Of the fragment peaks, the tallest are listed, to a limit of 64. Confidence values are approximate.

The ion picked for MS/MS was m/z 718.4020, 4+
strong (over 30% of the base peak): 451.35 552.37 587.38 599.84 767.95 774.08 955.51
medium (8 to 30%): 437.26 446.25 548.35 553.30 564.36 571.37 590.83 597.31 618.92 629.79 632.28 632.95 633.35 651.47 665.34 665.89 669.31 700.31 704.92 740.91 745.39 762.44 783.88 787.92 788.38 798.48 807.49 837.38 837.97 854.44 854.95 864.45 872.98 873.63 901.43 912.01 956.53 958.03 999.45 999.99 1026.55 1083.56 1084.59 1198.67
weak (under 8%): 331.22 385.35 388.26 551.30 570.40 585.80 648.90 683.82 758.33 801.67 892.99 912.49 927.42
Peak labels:
m/z 451.35: y1
m/z 552.37: y2
m/z 651.47: y3
m/z 648.90: y9^2+
m/z 762.44: y11^2+
m/z 927.42: y15^2+
m/z 999.99: y17^2+
m/z 745.39: b4
m/z 787.92: b13^2+
m/z 837.38: b14^2+
m/z 872.98: b15^2+
m/z 901.43: b16^2+
m/z 958.03: b17^2+
m/z 633.35: y3-H2O
m/z 912.49: b6-H2O
m/z 553.30: y2 isotope
Peptide: [TMTpro]-VLNNQGSGTTAQVVAGIDW[Trp->Kynurenin]VTK[TMTpro] [40%]
Precursor neutral mass: 2869.579 Da

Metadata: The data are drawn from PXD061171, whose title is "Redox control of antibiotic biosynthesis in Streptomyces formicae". The sample was prepared from Streptomyces formicae. Conditions of this sample: material: whole-cell biomass; medium: SFM agar; time: 5 days growth. The sample was digested using trypsin. MS2 spectra: CID, acquired on Orbitrap Eclipse. Expect fragment mass errors of up to 0.5 m/z.